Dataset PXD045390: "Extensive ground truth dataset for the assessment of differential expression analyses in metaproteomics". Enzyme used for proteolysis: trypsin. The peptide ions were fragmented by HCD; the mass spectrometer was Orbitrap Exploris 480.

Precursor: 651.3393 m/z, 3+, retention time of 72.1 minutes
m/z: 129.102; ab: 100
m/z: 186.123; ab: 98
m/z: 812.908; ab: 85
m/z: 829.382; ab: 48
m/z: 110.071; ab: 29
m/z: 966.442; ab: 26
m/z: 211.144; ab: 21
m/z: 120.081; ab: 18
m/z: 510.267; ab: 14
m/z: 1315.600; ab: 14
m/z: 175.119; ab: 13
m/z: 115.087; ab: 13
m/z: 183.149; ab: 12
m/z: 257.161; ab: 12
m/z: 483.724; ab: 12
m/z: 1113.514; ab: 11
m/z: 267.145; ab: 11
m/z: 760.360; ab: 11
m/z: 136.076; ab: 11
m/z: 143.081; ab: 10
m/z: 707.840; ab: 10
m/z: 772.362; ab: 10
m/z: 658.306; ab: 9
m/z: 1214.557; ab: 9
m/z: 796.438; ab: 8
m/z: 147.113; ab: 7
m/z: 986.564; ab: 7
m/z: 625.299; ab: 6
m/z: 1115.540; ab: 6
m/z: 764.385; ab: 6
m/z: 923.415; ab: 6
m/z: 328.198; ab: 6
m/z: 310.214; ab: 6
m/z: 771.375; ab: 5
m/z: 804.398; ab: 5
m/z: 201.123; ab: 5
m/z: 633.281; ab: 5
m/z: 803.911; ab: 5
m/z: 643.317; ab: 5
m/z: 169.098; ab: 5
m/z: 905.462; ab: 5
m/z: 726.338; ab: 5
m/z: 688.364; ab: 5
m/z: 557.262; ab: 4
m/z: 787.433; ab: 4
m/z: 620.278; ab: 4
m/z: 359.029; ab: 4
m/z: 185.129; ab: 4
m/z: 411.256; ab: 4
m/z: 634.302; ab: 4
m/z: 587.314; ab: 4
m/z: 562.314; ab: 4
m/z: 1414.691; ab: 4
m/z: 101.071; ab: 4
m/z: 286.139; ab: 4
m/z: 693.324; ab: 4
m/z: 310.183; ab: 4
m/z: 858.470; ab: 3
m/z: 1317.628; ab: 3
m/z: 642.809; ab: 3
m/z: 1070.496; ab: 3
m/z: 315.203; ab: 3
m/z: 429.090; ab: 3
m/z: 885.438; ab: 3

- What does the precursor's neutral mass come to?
  1950.996 Da; that is (m/z − 1.00728) times 3.

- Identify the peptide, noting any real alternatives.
  AAGKPLVTTFHGFDATYR
Reliability: 99%

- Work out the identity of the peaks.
  110.071 = Imm-H; 115.087 = a_2; 120.081 = Imm-F; 136.076 = Imm-Y; 143.081 = b_2; 175.119 = y_1; 183.149 = internal-PL-CO; 186.123 = internal-GK; 201.123 = internal-VT; 211.144 = internal-PL; 257.161 = internal-AGK; 310.214 = internal-PLV; 328.198 = b_4; 411.256 = internal-PLVT; 483.724 = y_8 2+; 510.267 = y_4; 557.262 = y_9 2+; 562.314 = b_11 2+; 625.299 = y_5; 658.306 = y_11 2+; 707.840 = y_12 2+; 764.385 = y_13 2+; 772.362 = y_6; 803.911 = y_14-H2O 2+; 804.398 = y_14-NH3 2+; 812.908 = y_14 2+; 829.382 = y_7; 905.462 = y_16 2+; 966.442 = y_8; 986.564 = b_10; 1113.514 = y_9; 1214.557 = y_10; 1315.600 = y_11

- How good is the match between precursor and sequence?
  Since the calculated m/z is 651.3390, the error works out to +0.4 ppm.

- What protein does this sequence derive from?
  Glycosyl transferase (pssS, Q1MD46, Rhizobium johnstonii), residues 104 to 121 (other genes whose proteins hold it: 3).

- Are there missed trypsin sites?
  Zero.